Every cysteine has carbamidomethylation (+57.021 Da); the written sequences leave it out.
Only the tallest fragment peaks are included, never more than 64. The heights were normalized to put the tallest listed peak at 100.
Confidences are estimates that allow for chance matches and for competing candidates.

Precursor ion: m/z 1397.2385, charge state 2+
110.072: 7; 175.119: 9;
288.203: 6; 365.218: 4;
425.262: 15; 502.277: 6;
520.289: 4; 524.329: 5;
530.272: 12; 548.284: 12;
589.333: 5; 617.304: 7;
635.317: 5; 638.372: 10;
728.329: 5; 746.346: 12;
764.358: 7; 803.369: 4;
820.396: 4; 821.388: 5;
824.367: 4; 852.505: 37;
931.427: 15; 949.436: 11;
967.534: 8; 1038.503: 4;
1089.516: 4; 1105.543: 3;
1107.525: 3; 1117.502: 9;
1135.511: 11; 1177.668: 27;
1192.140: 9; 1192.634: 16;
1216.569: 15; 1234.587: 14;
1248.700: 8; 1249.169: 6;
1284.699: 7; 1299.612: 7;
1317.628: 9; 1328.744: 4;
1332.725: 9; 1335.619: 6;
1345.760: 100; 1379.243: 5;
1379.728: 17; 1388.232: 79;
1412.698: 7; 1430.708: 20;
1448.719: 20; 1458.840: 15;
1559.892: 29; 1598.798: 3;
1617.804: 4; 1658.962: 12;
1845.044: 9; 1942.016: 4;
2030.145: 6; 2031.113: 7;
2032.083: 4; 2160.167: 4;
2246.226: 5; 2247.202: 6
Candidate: EPAIHSEGQWVTLPAPLDTINVHLR
Certainty: secure
Mods: none
Elemental formula: C126H197N35O37
Share of listed intensity explained: 85%
Bond coverage: 20 of 24
Precursor neutral mass: 2792.462 Da
Stretches of unproven order: P2-I4, P16-L17, T19-I20
Marked peaks: [(1345.760, "y12"), (1388.232, "precursor-H2O++"), (852.505, "y7"), (1559.892, "y14"), (1177.668, "y10"), (1448.719, "b13"), (1430.708, "b13-H2O"), (1192.634, "y21++ 13C"), (931.427, "b9-H2O"), (1458.840, "y13"), (1216.569, "b11-H2O"), (425.262, "y3"), (1234.587, "b11"), (1658.962, "y15"), (530.272, "b5-H2O"), (746.346, "b7-H2O"), (548.284, "b5"), (949.436, "b9"), (1135.511, "b10"), (638.372, "y5"), (1192.140, "y21++"), (1117.502, "b10-H2O"), (1317.628, "b12-H2O"), (1332.725, "y24++"), (1845.044, "y16"), (175.119, "y1"), (1248.700, "y11"), (967.534, "y8"), (110.072, "immonium H"), (617.304, "b6-H2O"), (764.358, "b7"), (1335.619, "b12"), (288.203, "y2"), (2030.145, "y18"), (2246.226, "y20"), (635.317, "b6"), (821.388, "b8"), (524.329, "y4"), (803.369, "b8-H2O"), (1328.744, "y12-NH3"), (520.289, "a5"), (1107.525, "a10"), (1598.798, "b15-H2O")]

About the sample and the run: Biological source: Homo sapiens. Proteins were cut into peptides with trypsin. Method used for fragmentation: HCD.